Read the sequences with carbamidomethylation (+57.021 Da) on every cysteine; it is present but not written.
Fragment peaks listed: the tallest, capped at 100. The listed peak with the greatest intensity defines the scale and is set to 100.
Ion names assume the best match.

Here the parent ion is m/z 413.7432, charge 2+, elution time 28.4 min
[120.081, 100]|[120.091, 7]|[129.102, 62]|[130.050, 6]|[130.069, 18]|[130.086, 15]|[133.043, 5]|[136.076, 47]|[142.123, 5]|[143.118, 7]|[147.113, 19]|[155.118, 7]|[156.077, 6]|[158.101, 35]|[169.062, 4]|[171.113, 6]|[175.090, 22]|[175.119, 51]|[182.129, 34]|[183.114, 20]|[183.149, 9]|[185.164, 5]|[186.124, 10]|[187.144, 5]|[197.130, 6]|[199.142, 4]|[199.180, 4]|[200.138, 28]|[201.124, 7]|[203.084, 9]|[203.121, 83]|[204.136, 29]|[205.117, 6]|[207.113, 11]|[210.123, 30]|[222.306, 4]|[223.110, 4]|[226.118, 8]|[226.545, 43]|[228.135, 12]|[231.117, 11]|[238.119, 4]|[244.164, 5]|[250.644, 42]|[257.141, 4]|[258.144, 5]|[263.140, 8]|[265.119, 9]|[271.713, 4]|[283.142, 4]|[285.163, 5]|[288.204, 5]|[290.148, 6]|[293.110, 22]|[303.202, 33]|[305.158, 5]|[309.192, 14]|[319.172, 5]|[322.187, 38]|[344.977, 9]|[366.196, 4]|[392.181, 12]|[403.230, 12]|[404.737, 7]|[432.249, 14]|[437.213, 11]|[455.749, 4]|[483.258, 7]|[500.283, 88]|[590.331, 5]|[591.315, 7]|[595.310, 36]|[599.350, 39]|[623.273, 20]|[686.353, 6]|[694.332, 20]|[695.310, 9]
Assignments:
175.119 → y1
200.138 → a2
210.123 → b2-H2O
228.135 → b2
250.644 → y4^2
290.148 → y2
309.192 → b3-H2O
403.230 → y3
404.737 → parent-H2O^2
483.258 → y4-NH3
500.283 → y4
599.350 → y5
Candidate peptides:
#1 QVVPIDR, confident, 98%
PTMs: none; Error: +1.2 ppm; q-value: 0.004; Protein: PAS domain S-box (Ferpe_1899, H9UEK5); Protein positions: 196-202; Protein's organism: Fervidobacterium pennivorans

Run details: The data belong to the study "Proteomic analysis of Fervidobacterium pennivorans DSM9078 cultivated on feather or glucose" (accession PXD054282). Taxonomy: Fervidobacterium pennivorans DSM 9078. Recorded for this sample: strain: DSM 9078; genome: CP003260. Cleavage enzyme: trypsin. Run on Orbitrap Exploris 480.